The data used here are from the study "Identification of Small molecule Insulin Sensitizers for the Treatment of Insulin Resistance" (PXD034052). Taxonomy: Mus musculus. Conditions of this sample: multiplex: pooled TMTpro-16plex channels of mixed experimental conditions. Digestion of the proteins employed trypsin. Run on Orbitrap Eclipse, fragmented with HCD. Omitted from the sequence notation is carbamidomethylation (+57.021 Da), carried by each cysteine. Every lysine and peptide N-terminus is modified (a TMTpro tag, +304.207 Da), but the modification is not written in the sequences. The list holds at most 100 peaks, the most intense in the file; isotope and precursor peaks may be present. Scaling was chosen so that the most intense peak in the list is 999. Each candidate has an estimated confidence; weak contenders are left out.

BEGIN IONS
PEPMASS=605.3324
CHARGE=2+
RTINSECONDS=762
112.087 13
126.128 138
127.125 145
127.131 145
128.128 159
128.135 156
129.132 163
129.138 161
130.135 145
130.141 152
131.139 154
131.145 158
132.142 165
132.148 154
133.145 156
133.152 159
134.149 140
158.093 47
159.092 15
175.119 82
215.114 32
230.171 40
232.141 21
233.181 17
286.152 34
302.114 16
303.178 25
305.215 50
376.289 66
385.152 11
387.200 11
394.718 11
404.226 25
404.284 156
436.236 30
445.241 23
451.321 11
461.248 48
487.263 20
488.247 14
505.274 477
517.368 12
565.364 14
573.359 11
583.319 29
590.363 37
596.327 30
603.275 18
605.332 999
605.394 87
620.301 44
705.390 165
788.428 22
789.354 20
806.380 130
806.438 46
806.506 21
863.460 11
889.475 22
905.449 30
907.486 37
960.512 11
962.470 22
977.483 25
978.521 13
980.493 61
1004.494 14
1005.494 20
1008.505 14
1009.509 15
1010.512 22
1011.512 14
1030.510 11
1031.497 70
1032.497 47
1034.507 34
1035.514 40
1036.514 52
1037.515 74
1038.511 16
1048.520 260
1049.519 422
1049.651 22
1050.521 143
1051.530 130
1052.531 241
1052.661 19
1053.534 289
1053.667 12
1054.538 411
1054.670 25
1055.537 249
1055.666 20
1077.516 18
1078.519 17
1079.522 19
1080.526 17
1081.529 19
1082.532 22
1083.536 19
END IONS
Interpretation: VWDTTAGR (very high, 99%)
PTMs: only the fixed ones
Error: +2.3 ppm
Share of listed intensity explained: 61%
Cleavages seen: 7 of 7
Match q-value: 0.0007
Protein: Notchless protein homolog 1 (Nle1, Q8VEJ4)
Organism: Mus musculus
Observed mass: 1208.650 Da
Ion assignments: 175.119 y1; 232.141 y2; 303.178 y3; 404.226 y4; 505.274 y5; 620.301 y6; 806.380 y7; 404.284 b1; 590.363 b2; 705.390 b3; 806.438 b4; 907.486 b5; 978.521 b6; 158.093 y1-17; 215.114 y2-17; 286.152 y3-17; 387.200 y4-17; 487.263 y5-18; 488.247 y5-17; 603.275 y6-17; 789.354 y7-17; 788.428 b4-18; 889.475 b5-18; 960.512 b6-18; 376.289 a1; 596.327 precursor-18^2+; 605.332 precursor^2+; 112.087 imm(R-17); 159.092 imm(W); 305.215 tag ion; 126.128 reporter ion; 127.125 reporter ion; 127.131 reporter ion; 128.128 reporter ion; 128.135 reporter ion; 129.132 reporter ion; 129.138 reporter ion; 130.135 reporter ion; 130.141 reporter ion; 131.139 reporter ion; 131.145 reporter ion; 132.142 reporter ion; 132.148 reporter ion; 133.145 reporter ion; 133.152 reporter ion; 134.149 reporter ion